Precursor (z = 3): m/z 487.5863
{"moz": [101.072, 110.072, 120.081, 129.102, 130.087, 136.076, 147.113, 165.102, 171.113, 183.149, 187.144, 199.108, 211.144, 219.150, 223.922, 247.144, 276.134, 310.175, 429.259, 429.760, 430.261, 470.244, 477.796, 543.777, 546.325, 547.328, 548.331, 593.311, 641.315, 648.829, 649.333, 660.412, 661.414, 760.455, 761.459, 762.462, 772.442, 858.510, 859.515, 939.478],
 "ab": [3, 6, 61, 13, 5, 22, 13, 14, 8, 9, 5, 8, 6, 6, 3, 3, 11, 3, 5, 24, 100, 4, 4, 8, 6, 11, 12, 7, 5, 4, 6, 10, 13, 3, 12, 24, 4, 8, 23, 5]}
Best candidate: FQVFANLHGHYK
How sure: confident
Formula: C70H97N19O16; Calculated mass: 1459.7361 Da; Explained intensity: 33%; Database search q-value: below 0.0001; Protein: Midasin (Dmel\CG13185, A8DYB0); Protein positions: 3671-3682; Species: Drosophila melanogaster; Residues whose order the peaks leave open: F1-Q2, N6-L7, H8-H10
Fragment assignments:
101.072  Imm-Q
110.072  Imm-H
120.081  Imm-F
129.102  y1-H2O
130.087  y1-NH3
136.076  Imm-Y
147.113  y1
276.134  b2
310.175  y2
470.244  y8++
543.777  y9++
593.311  b5
641.315  y5
939.478  y8

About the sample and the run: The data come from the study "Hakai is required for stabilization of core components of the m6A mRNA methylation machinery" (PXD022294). Sample species: Drosophila melanogaster. Sample details: strain: S2R+; material: cells; genotype: control knockdown (lacZ dsRNA). Digestion was done with trypsin. MS/MS on Q Exactive Plus, fragmentation by HCD.